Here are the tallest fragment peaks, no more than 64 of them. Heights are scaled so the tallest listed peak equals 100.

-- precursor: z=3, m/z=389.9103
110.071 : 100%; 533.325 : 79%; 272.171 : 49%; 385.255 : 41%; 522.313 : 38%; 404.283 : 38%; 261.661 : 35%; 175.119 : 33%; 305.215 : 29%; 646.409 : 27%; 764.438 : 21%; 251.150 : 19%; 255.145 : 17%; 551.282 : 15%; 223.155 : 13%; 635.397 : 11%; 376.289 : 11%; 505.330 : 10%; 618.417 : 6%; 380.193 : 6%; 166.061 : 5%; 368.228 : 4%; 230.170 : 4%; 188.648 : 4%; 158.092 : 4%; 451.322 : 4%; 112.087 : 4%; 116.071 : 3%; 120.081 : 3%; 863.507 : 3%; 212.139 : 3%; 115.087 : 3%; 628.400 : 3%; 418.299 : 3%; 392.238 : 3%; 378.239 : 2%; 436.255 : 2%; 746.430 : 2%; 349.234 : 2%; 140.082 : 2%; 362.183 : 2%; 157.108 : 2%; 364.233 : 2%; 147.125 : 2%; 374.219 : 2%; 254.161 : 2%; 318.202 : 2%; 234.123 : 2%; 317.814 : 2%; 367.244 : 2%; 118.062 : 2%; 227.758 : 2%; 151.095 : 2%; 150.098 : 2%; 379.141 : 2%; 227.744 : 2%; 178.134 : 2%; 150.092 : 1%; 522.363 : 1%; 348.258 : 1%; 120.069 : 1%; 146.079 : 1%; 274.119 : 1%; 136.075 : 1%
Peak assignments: {"175.119": "y1 +R", "272.171": "y2 +P", "385.255": "y3 +L", "522.313": "y4 +H", "261.661": "y4++", "635.397": "y5 +I", "318.202": "y5++", "764.438": "y6 +E", "404.283": "b1 +(+304.21)-V", "533.325": "b2 +E", "646.409": "b3 +I", "392.238": "b4++ +H", "157.108": "y1-H2O", "158.092": "y1-NH3", "254.161": "y2-H2O", "255.145": "y2-NH3", "367.244": "y3-H2O", "368.228": "y3-NH3", "746.430": "y6-H2O", "628.400": "b3-H2O", "376.289": "a1", "505.330": "a2", "618.417": "a3", "223.155": "int(IH-CO)", "251.150": "int(IH)", "362.183": "int(EIH-H2O)", "364.233": "int(IHL)", "380.193": "int(EIH)", "110.071": "immonium H", "112.087": "immonium R-NH3", "305.215": "intact tag"}
Assignment: (+304.21)-VEIHLPR
Estimated confidence: firm
Mods: a TMTpro tag on the N-terminus; Chemical formula: C47[13C]7H91N13[15N]2O13; Error: -0.5 ppm; Cleavages seen: 6 of 6; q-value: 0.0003; Protein: Phosphorylase b kinase regulatory subunit alpha, skeletal muscle isoform (PHKA1, P46020); Location: 749-755; Protein's organism: Homo sapiens; Order taken from the database: none

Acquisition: Sample from Homo sapiens. Recorded for this sample: material: cells. Proteins were digested with trypsin. The experiment used HCD for fragmentation.